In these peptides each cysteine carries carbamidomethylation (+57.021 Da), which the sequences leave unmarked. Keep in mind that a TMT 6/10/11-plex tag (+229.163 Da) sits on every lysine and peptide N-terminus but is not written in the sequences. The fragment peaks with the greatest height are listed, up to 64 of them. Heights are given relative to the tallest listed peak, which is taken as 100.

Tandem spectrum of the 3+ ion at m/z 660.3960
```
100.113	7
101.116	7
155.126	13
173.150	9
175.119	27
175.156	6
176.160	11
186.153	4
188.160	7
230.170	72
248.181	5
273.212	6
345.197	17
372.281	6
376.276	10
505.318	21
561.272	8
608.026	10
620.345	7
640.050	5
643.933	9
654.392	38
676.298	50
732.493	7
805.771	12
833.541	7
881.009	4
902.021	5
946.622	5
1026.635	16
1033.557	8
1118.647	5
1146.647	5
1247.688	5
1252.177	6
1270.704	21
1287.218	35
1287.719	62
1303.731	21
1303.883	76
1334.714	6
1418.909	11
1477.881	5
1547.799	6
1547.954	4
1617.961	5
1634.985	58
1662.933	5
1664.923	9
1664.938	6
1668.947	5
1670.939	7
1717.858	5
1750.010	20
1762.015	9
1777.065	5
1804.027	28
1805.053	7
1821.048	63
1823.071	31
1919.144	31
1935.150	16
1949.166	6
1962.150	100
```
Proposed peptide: DSEDKLTSIKR - 99%
PTMs: only the fixed ones
Error: -0.3 ppm
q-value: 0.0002
Neutral mass: 1978.166 Da
Assigned peaks: 175.119 is y1 | 732.493 is y4 | 833.541 is y5 | 946.622 is y6 | 1303.883 is y7 | 1418.909 is y8 | 1547.954 is y9 | 1634.985 is y10 | 345.197 is b1 | 561.272 is b3 | 676.298 is b4 | 1033.557 is b5 | 1146.647 is b6 | 1247.688 is b7 | 1334.714 is b8 | 1805.053 is b10 | 643.933 is y7-NH3++ | 1617.961 is y10-NH3 | 1118.647 is a6 | 1777.065 is a10 | 654.392 is precursor-H2O+++ | 230.170 is tag ion

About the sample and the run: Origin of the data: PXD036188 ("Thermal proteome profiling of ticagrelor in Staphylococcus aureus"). The origin of the sample is Staphylococcus aureus. Sample conditions: tmt mix: ticagrelor doses and temperatures (2D thermal proteome profiling). Digested with trypsin. MS used: Q Exactive.